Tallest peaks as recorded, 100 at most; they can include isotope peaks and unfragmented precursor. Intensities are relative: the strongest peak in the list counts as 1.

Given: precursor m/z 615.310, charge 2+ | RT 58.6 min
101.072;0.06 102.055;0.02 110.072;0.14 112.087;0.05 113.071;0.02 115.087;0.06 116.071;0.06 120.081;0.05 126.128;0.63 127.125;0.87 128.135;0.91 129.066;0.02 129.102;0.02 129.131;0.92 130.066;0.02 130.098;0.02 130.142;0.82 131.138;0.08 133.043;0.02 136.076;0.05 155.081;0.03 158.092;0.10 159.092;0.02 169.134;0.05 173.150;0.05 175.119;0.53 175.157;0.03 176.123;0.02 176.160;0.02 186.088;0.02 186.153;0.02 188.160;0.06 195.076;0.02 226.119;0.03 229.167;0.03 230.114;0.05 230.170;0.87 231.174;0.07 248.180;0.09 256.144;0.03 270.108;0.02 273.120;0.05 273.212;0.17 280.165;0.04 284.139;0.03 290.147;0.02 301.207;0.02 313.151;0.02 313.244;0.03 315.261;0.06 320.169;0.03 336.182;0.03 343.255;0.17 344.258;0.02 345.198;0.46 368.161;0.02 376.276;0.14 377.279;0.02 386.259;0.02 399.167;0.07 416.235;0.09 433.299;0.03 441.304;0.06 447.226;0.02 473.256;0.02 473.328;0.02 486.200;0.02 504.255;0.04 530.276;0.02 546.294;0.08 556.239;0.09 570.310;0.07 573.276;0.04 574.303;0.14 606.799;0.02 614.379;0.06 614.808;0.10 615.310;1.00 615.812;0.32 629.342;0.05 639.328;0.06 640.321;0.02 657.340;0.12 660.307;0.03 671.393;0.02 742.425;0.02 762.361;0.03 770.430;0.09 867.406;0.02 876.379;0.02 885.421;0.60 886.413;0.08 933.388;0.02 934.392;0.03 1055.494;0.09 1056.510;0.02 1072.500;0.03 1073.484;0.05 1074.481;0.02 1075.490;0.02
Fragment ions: 175.119 y(1) | 290.147 y(2) | 573.276 y(4) | 660.307 y(5) | 885.421 y(7) | 345.198 b(1) | 570.310 b(3) | 657.340 b(4) | 1055.494 b(7) | 158.092 y(1)-17 | 273.120 y(2)-17 | 867.406 y(7)-18 | 639.328 b(4)-18 | 640.321 b(4)-17 | 629.342 a(4) | 606.799 prec-17^2+ | 615.310 prec^2+ | 313.151 PQS internal | 399.167 PWD internal | 486.200 SPWD internal | 101.072 imm Q | 112.087 imm R-17 | 159.092 imm W | 230.170 intact tag | 126.128 reporter ion | 127.125 reporter ion | 128.135 reporter ion | 129.131 reporter ion | 130.142 reporter ion | 131.138 reporter ion | 176.123 y(1) isotope | 231.174 intact tag isotope | 615.812 prec^2+ isotope
Proposed peptide: [TMT6plex]-DPQSPWDR
Confidence: fairly high
Chemical formula: C51[13C]4H81N14[15N]O17 | Explained intensity: 75% | Bonds covered: 5 of 7 | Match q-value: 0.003 | Taxon: Felis catus | Precursor neutral mass: 1228.605 Da

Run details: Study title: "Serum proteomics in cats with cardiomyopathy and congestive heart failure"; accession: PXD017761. Sample: Felis catus. Conditions of this sample: material: serum. Digestion was done with trypsin. Instrument | Q Exactive.